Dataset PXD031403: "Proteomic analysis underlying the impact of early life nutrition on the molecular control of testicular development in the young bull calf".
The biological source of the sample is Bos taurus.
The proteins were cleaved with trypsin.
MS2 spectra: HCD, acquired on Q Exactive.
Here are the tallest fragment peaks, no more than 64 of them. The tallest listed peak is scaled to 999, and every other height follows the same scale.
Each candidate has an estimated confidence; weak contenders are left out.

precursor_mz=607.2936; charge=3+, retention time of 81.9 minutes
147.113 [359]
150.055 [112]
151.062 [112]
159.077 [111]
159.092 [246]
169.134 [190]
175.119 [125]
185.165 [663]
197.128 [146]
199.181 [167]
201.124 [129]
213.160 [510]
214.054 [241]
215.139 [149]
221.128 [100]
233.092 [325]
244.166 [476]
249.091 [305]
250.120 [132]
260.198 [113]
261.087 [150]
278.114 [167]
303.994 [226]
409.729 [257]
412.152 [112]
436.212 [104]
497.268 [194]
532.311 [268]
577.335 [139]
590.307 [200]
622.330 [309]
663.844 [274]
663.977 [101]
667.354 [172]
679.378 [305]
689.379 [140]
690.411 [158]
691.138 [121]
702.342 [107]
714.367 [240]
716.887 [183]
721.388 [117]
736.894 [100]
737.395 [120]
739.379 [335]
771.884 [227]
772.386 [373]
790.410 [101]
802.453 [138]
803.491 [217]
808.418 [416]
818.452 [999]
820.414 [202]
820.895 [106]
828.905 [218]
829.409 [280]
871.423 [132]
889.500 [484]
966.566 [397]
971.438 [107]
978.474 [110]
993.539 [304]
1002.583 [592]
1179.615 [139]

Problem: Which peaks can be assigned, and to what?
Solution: 808.418 is y7, 772.386 is y12^2 isotope, 147.113 is y1, 679.378 is y6, 993.539 is y8, 829.409 is y13^2 isotope, 663.844 is y10^2, 532.311 is y5, 159.092 is imm(W), 714.367 is y11^2, 771.884 is y12^2, 828.905 is y13^2, 590.307 is y9^2, 497.268 is y8^2, 278.114 is b2, 261.087 is b2-NH3, 1179.615 is y9, 250.120 is a2, 260.198 is y2, 790.410 is y7-H2O

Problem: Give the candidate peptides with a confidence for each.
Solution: YNDTFWK[+57.0215]EFGTNIK
Confidence: probable
Could also be: none close